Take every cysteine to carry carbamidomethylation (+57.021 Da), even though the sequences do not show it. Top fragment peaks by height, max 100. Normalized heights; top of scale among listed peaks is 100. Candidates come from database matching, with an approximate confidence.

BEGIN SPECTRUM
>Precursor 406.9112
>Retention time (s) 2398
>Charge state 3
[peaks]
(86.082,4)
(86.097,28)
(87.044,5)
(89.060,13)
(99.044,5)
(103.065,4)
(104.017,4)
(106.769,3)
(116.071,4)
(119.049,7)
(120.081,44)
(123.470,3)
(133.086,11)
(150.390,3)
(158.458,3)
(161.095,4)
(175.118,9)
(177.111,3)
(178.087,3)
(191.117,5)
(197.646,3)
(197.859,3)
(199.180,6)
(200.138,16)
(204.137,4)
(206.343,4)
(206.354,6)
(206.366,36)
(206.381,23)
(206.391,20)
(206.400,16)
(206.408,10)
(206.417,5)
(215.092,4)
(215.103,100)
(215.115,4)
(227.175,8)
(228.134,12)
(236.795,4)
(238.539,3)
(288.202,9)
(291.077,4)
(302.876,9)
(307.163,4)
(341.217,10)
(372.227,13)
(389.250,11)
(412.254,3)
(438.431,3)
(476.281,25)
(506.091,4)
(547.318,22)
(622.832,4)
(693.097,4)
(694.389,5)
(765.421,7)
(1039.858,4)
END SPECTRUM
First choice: NIILAFASTLR, probability 99%
Modified residues: none; Formula: C56H95N15O15; Calculated monoisotopic mass: 1217.7132 Da; Backbone bonds with an ion: 9 of 10; Protein match: Glycogen debranching enzyme (Agl, F8VPN4); Position in protein: 1122-1132; Species: Mus musculus; Neutral mass: 1217.712 Da
Assignments: 86.097 imm(L/I), 120.081 imm(F), 175.118 y1+, 200.138 a2+, 228.134 b2+, 288.202 y2+, 341.217 b3+, 372.227 y3-NH3+, 389.250 y3+, 476.281 y4+, 547.318 y5+, 694.389 y6+, 765.421 y7+

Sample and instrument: The specimen is from Mus musculus. Conditions of this sample: genotype: wild type; treatment: IgG control pull-down. Peptides were produced with trypsin as the protease. For these measurements the instrument was Q Exactive and fragmentation was done by HCD.